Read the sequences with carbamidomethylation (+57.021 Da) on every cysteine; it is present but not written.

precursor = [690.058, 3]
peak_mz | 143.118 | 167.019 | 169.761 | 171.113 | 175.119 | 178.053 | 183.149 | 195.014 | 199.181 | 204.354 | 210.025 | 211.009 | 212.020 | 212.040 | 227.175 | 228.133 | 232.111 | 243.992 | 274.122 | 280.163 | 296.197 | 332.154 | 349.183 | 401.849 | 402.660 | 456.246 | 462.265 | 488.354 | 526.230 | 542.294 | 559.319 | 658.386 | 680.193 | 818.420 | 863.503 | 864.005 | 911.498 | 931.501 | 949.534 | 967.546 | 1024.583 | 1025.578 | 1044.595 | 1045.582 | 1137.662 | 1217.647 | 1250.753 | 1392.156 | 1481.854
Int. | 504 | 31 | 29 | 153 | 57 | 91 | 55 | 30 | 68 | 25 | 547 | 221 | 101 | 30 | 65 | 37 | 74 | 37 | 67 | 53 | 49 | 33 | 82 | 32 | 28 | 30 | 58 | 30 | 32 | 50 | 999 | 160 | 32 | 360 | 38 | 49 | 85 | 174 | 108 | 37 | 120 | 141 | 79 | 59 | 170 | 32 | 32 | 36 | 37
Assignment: GLGDALDRLLLLCVPLSSR (0.99)
Mods: only the fixed ones | Formula: C90H158N26O27S | Share of listed intensity explained: 70% | Precursor neutral mass: 2067.152 Da
Fragment matches: 143.118 = a2, 171.113 = b2, 175.119 = y1, 199.181 = int LL-CO, 227.175 = int LL, 228.133 = b3, 274.122 = int LC, 280.163 = y5(2+), 332.154 = y3-NH3, 349.183 = y3, 456.246 = b9(2+), 462.265 = y4, 542.294 = y5-NH3, 559.319 = y5, 658.386 = y6, 818.420 = y7, 863.503 = y15(2+), 864.005 = y15(2+) iso1, 911.498 = b9, 931.501 = y8, 949.534 = y17(2+), 1024.583 = b10, 1025.578 = b10 iso1, 1044.595 = y9, 1045.582 = y9 iso1, 1137.662 = b11, 1250.753 = b12

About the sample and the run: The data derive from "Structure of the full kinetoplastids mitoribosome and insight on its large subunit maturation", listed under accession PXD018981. The study's record names Leishmania tarentolae and Trypanosoma cruzi cruzi. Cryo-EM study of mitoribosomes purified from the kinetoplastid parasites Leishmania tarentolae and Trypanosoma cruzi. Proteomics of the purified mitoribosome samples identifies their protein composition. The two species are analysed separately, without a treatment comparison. The instrument was Q Exactive.